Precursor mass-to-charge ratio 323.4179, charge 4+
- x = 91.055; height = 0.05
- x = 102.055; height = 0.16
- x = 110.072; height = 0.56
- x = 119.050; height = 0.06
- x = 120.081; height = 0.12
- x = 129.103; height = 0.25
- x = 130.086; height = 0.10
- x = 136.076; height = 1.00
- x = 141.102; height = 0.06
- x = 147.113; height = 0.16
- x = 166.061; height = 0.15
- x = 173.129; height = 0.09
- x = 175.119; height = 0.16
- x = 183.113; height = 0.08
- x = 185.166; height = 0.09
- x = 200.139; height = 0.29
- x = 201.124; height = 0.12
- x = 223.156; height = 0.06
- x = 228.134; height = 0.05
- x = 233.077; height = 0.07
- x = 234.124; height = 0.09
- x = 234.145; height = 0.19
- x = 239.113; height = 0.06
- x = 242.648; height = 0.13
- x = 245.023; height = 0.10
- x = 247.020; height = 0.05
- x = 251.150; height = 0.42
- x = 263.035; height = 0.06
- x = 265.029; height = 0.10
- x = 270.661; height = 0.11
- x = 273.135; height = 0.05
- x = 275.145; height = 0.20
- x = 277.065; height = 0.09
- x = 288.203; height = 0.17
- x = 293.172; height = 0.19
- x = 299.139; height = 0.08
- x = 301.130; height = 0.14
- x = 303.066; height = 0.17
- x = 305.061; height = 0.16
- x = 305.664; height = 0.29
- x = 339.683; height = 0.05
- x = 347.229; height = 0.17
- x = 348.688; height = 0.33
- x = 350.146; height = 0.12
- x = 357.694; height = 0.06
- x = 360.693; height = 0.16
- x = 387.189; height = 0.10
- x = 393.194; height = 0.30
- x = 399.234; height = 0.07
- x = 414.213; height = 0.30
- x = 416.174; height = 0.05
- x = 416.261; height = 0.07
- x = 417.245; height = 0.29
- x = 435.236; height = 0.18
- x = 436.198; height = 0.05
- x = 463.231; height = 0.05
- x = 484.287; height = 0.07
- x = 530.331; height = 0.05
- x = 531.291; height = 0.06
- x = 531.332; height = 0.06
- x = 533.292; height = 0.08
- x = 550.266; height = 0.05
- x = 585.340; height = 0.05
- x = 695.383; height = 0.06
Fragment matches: {"147.113": "y1 +K", "234.145": "y2 +S", "347.229": "y3 +L", "484.287": "y4 +H", "242.648": "y4^2", "585.340": "y5 +T", "293.172": "y5^2", "357.694": "y6^2 +E", "393.194": "y9^3 +HYY", "251.150": "b2 +IH", "414.213": "b3 +Y", "129.103": "y1-H2O", "130.086": "y1-NH3", "348.688": "y6-H2O^2", "223.156": "a2", "173.129": "internal LS-CO", "183.113": "internal LS-H2O", "201.124": "internal LS", "239.113": "internal TH", "273.135": "internal HY-CO", "301.130": "internal HY", "102.055": "imm(E)", "110.072": "imm(H)", "136.076": "imm(Y)"}
Peptide: IHYYETHLSK (confidence 99%)
Modified residues: none
Molecular formula: C60H87N15O17
Calculated monoisotopic mass: 1289.6404 Da
Precursor mass error: +1.6 ppm
Intensity explained: 54%
Bond coverage: 9 of 9
Neutral mass: 1289.642 Da

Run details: Species: Saccharomyces cerevisiae. Sample details: treatment: anti-FLAG pull-down (bait Xrn1-FLAG); extract: SDS-PAGE in-gel tryptic digest. Proteolysis was carried out with trypsin. Acquisition: HCD on Q Exactive.